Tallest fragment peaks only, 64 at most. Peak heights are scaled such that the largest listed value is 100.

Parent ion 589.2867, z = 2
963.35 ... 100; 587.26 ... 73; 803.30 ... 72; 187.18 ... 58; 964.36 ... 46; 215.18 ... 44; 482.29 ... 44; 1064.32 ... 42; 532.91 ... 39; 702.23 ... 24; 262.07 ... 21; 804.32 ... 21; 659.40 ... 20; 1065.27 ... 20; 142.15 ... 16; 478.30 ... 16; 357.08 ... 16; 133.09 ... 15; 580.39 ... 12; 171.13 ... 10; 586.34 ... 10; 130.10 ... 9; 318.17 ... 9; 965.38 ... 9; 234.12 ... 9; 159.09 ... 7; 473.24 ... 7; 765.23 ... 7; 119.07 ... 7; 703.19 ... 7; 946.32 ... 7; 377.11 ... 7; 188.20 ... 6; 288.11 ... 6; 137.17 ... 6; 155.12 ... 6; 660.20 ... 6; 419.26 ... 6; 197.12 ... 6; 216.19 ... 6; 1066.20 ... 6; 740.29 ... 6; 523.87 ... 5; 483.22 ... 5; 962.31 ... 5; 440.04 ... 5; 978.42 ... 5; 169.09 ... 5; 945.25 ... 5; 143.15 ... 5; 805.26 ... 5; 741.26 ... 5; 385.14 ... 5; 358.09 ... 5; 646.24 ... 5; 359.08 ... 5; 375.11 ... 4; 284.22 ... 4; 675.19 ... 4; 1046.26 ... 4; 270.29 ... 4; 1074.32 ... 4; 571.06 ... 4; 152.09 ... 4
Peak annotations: 155.12 (y1), 318.17 (y2), 419.26 (y3), 587.26 (y5), 702.23 (y6), 803.30 (y7), 963.35 (y8), 482.29 (y8 2+), 1064.32 (y9), 532.91 (y9 2+), 215.18 (b2), 375.11 (b3), 945.25 (y8-H2O), 946.32 (y8-NH3), 197.12 (b2-H2O), 357.08 (b3-H2O), 187.18 (a2), 580.39 (precursor-H2O 2+), 703.19 (y6 isotope), 804.32 (y7 isotope), 964.36 (y8 isotope), 1065.27 (y9 isotope)
Ranking: {"ITC(cam)TDPATYK(+8)": "99%"}
Chemical formula: C44[13C]6H80N10[15N]2O18S
Theoretical neutral mass: 1176.5576 Da
Error: +1.0 ppm
Explained intensity: 68%
Cleavages seen: 8 of 9
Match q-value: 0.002
Order not fixed by the main ion series: P6-A7

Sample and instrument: Species of origin: Sus scrofa domesticus. The sample: material: articular cartilage explant; medium: SILAC DMEM with 10% dialyzed FBS, heavy arginine and lysine. Digestion of the proteins employed trypsin. The mass spectrometer used was Orbitrap Fusion Lumos, with HCD as the fragmentation method. MS2 resolution: low (0.5 m/z tolerance).